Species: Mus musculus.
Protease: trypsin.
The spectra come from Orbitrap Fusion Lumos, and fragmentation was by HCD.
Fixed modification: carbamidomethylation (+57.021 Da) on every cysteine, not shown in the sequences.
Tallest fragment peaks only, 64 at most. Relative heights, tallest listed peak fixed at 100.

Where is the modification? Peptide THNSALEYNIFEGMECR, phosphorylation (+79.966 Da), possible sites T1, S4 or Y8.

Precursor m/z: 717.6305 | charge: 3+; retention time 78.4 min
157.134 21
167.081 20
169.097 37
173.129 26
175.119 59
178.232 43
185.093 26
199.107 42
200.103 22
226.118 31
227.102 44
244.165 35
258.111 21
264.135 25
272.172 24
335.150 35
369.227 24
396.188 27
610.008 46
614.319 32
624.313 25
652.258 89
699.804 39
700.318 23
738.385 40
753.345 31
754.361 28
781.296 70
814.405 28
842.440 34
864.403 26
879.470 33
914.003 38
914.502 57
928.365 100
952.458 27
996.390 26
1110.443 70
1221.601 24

The site is Y8: THNSALEY(+79.97)NIFEGMECR. Modification at Y8 explains b6+ at 624.313 and b7+ at 753.345; modification at S4 does not. Take b6+ at 624.313 and b7+ at 753.345: this evidence fits Y8 and not T1.

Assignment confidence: 0.95
Fragment annotation: 175.119 -> y1+; 335.150 -> y2+; 624.313 -> b6+; 652.258 -> y5+; 753.345 -> b7+; 781.296 -> y6+; 928.365 -> y7+; 996.390 -> b8+; 1110.443 -> b9+